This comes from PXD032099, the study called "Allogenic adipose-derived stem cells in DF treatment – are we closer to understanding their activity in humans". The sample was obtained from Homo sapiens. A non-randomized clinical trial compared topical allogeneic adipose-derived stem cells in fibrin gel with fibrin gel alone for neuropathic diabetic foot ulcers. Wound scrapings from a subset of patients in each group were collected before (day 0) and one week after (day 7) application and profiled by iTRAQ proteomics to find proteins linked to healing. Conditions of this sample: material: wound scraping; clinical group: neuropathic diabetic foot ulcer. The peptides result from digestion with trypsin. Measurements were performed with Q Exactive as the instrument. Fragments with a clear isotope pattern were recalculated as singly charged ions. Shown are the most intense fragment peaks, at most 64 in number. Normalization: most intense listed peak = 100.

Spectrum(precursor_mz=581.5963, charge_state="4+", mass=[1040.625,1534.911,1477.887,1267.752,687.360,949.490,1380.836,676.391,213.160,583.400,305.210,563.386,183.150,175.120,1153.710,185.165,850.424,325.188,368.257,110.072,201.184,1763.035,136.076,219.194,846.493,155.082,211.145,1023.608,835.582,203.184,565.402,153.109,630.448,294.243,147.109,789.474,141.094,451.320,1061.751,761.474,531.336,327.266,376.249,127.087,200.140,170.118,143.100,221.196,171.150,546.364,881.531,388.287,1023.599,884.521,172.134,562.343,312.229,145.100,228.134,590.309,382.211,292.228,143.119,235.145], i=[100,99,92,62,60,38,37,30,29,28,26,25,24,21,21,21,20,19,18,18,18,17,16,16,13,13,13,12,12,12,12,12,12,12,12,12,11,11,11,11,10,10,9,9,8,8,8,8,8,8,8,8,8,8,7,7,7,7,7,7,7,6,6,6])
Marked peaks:
  127.087 int. GP-CO
  155.082 int. GP
  175.120 y1
  183.150 int. PL-CO
  200.140 int. LN-CO
  211.145 int. PL
  228.134 int. LN
  325.188 int. PLN
  382.211 int. GPLN
  531.336 y4
  562.343 b2
  676.391 b4
  789.474 b5
  846.493 b6
  881.531 y17++
  1023.599 y9-NH3
  1040.625 y9
  1153.710 y10
  1267.752 y11
  1380.836 b11
  1477.887 y13
  1534.911 y14
Assignment: (itraq8)-KEGGLGPLNIPLLADVTRR
How sure: favoured, 75%
Close rivals: K(itraq8)EGGLGPLNIPLLADVTRR - outside chance, 20%
Source protein: Peroxiredoxin-2 (PRDX2, P32119); Location: 92-110; Taxon: Homo sapiens